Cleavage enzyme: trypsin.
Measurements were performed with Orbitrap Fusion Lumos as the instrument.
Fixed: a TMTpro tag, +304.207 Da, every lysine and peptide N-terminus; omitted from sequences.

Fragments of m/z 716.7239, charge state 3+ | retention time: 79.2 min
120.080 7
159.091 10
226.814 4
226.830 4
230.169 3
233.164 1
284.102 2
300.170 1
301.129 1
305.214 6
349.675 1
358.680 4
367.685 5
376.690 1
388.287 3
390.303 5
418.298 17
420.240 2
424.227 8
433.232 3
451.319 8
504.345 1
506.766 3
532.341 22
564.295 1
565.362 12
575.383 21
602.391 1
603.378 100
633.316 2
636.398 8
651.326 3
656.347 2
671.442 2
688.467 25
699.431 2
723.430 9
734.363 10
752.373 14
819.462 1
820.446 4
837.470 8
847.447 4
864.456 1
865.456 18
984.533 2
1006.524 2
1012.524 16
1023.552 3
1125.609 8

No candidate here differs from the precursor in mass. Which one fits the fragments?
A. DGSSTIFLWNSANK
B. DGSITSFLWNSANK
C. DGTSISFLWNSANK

A, peptide DGSSTIFLWNSANK. b and y ion matches: 13 for A, 11 for B and 10 for C.

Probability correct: 99%
Assignments: y1 451.319; y2 565.362; y3 636.398; y4 723.430; y5 837.470; y6 1023.552; b1 420.240; b3 564.295; b4 651.326; b5 752.373; b6 865.456; b7 1012.524; b8 1125.609; y5-18 819.462; y5-17 820.446; y6-17 1006.524; b4-18 633.316; b5-18 734.363; b6-18 847.447; a7 984.533; immonium F 120.080; immonium W 159.091; intact tag 305.214